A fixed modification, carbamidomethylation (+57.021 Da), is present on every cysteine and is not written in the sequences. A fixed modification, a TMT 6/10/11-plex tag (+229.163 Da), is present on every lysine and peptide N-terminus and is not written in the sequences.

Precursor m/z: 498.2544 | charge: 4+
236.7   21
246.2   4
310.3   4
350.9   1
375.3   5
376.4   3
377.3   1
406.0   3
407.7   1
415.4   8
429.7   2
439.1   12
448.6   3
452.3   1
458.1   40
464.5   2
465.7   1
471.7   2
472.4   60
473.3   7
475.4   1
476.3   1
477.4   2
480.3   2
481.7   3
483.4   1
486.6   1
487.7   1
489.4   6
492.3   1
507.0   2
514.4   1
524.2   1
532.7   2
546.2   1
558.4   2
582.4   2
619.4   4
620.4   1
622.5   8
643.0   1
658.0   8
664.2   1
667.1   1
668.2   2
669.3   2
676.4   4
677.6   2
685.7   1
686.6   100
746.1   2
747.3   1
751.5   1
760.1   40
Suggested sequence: FHIYHMGQAGFPEAR [99%]
Precursor error: +0.1 ppm
Explained intensity: 82%
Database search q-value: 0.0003
Source protein: G protein-coupled receptor kinase 6 (GRK6, P43250)
Position in protein: 273-287
Precursor neutral mass: 1988.988 Da
Peak labels: 236.7 (y4(2+)); 246.2 (y2); 310.3 (y5(2+)); 375.3 (y3); 415.4 (b8(3+)); 439.1 (b9(3+)); 458.1 (b10(3+)); 472.4 (y4); 473.3 (y4 13C); 619.4 (y5); 620.4 (y5 13C); 622.5 (b8(2+)); 658.0 (b9(2+)); 676.4 (y6); 686.6 (b10(2+)); 760.1 (b11(2+))

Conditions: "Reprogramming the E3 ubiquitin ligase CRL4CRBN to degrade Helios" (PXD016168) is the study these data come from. The sample was sourced from Homo sapiens. The sample: run type: fraction series; strain: Jurkat; material: cells; health: T-cell acute lymphoblastic leukemia cell line; time: 4 hours; tmt channels: vehicle (DMSO) x3, ALV1 1 µM, ALV2 1 µM; fraction: 22. Proteins were cut into peptides with trypsin. Data were collected with CID fragmentation on Orbitrap Fusion Lumos. The fragment scans are low resolution (about ±0.5 m/z).